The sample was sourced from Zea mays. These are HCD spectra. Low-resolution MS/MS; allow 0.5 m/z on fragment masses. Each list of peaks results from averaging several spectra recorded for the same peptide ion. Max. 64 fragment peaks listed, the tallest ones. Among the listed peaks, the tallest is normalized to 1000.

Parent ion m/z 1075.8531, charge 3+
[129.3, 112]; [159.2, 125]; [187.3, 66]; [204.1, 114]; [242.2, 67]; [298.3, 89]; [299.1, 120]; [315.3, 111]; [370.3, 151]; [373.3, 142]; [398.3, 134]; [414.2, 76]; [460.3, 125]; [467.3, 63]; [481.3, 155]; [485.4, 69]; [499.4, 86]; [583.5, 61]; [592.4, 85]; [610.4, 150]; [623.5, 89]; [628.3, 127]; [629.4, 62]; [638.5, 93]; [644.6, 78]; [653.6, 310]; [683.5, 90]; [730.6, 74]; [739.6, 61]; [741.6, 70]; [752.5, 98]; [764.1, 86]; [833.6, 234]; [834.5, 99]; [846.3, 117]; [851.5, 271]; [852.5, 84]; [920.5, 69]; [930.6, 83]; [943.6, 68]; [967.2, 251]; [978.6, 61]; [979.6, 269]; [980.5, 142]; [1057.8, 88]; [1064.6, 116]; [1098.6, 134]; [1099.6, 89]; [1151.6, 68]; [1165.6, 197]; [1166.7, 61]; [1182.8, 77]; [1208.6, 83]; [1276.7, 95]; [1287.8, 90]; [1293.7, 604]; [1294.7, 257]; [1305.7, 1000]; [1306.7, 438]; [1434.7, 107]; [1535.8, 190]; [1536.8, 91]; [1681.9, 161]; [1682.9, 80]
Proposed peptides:
1) GAGTTHLNVQWQPSGGVTEPGSSGSPIYSPEK (near certain, 99%)
Molecular formula: C140H213N39O49
Monoisotopic mass: 3224.5374 Da
Share of listed intensity explained: 66%
Backbone bonds with an ion: 17 of 31
Order not fixed by the main ion series: G1-N8, P13-S14, G15-V17, S23-G24, P26-I27, P30-K32
Matched peaks:
1305.7 y13
1293.7 b12
1306.7 y13+i
653.6 y13^2
851.5 b9
979.6 b10
967.2 y20^2
833.6 y7
1165.6 b11
1535.8 y15
370.3 b5-H2O
610.4 a7
373.3 y3
980.5 b10+i
159.2 W immonium
460.3 y4
846.3 b17^2 or y17^2
1064.6 y10
1434.7 y14
752.5 b8
1276.7 b12-NH3
638.5 b7 or b12-H2O^2
1536.8 y15+i
1287.8 y13-H2O
623.5 y5
852.5 b9+i
1208.6 y12
920.5 y8
1151.6 y11
187.3 y3^2
739.6 b14^2
1166.7 b11+i
583.5 b11^2